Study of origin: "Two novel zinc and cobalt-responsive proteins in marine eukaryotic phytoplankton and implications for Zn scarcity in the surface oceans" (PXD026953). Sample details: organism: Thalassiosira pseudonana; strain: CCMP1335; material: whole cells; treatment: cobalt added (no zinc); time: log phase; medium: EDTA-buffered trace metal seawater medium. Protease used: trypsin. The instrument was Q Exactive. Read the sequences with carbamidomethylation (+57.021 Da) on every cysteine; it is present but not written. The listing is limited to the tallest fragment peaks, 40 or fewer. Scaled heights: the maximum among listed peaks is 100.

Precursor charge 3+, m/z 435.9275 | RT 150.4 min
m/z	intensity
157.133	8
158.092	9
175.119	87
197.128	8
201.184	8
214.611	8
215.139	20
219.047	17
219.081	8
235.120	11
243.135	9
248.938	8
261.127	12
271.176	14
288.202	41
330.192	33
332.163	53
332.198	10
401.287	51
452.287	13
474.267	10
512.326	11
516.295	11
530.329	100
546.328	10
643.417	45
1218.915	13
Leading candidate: LAM(+15.99)LAFLELIR (0.99)
PTMs: oxidation on M3 | Chemical formula: C61H104N14O15S | Intensity explained: 76% | Bond coverage: 6 of 10 | Source protein: Fucoxanthin-chlorophyll a-c binding protein, plastid (Lhcf11, B8BVI1) | Observed mass: 1304.761 Da
Assigned peaks: [(157.133, "a2"), (158.092, "y1-NH3"), (175.119, "y1"), (215.139, "internal LE-CO"), (219.081, "internal AM(+15.99)"), (243.135, "internal LE"), (261.127, "internal M(+15.99)L"), (271.176, "y2-NH3"), (288.202, "y2"), (332.163, "b3"), (332.198, "internal LAF"), (401.287, "y3"), (452.287, "b5-CH4SO"), (530.329, "y4"), (643.417, "y5")]